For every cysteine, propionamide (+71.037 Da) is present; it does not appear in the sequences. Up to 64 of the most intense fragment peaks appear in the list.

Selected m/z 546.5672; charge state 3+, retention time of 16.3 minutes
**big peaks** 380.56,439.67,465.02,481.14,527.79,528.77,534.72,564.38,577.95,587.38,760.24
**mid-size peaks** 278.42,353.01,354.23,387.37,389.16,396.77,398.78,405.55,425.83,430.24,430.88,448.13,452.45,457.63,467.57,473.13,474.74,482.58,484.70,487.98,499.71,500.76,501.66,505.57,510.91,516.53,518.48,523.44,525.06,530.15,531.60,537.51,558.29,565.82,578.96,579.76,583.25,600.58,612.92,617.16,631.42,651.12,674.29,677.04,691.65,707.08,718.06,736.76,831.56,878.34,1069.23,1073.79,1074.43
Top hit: DSCQGDSGGPVVCSGK [0.90]
PTMs: only the fixed ones
Molecular formula: C63H104N20O27S2
Monoisotopic mass: 1636.6821 Da
Precursor mass error: -1.4 ppm
Protein: Serine protease 1 (PRSS1, P00760)
Residues: 194-209
Organism: Bos taurus
Order taken from the database: D1-C3, Q4-D6, S7-G9, P10-V11, S14-K16
Interpreted peaks:
m/z 465.02: y4
m/z 564.38: y5 +V
m/z 760.24: y7 +PV
m/z 380.56: y7++
m/z 481.14: y10++ +SGG
m/z 631.42: y13++ +QGD
m/z 677.04: b6
m/z 878.34: b9 +SGG
m/z 439.67: b9++
m/z 1074.43: b11 +PV
m/z 537.51: b11++
m/z 587.38: b12++ +V
m/z 674.29: b13++ +C
m/z 528.77: b11-H2O++
m/z 487.98: b10++ or b4-NH3
m/z 718.06: y14++ or b14++

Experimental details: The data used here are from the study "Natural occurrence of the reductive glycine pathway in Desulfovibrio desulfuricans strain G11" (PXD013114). Source organism: Desulfovibrio falkowii. Cell pellets sonicated; 10 µg protein on C18 Empore stage-tip, DTT reduction, alkylation, on-tip trypsin digestion; nanoLC (Magic C18AQ) with LTQ-Orbitrap XL, label-free. Sample conditions: strain: G11 (DSM 7057); material: cells; medium: heterotrophic (acetate/H2/CO2/sulphate); time: late exponential phase. Proteins were digested with trypsin. The data were collected using CID fragmentation. Expect fragment mass errors of up to 0.5 m/z.